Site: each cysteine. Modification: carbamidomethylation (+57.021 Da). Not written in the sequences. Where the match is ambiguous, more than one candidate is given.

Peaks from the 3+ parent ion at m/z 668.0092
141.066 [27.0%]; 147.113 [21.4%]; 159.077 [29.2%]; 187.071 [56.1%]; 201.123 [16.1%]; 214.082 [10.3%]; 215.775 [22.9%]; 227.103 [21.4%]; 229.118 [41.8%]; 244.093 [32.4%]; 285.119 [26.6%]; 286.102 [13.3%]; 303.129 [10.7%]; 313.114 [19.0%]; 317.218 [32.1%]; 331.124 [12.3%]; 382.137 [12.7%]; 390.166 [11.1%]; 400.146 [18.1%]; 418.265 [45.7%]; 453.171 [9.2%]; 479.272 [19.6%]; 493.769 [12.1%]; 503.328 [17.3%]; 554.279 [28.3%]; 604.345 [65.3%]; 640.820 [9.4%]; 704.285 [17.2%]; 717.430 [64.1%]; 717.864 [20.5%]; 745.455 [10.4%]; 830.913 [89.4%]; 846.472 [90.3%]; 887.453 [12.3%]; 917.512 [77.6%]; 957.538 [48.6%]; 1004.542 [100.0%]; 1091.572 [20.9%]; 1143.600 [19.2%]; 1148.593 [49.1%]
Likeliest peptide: IDLPEYQGEPDEISIRK (confidence 99%)
Formula: C88H140N22O31 | Error: +0.1 ppm | Backbone bonds with an ion: 8 of 16 | Residues the ladder does not order: I1-D2, P4-E5, Y6-Q7, G8-E9, P10-D11, E12-I13, S14-R16
Peak labels:
ion	m/z
y1	147.113
a2	201.123
b2	229.118
int PEY	390.166
y8^2+	479.272
y4	503.328
y14^3+	554.279
int PEYQGE	704.285
y12^2+	717.864
y6	745.455
y14^2+	830.913
y15^2+	887.453
y8	957.538
y10	1143.600
Apparently also in the isolation window: ADGSSAELWTGLK (2+, m/z 667.83): b2 187.071, b3 244.093, y3 317.218, b4 331.124, y4 418.265, y5 604.345, y6 717.430, y7 846.472, y8 917.512, y9 1004.542, y10 1091.572, y11 1148.593

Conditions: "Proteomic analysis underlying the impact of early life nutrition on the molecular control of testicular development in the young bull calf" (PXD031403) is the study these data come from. Organism(s): Bos taurus. Sample conditions: material: testes parenchyma. The sample was digested using trypsin. Acquisition: HCD on Q Exactive.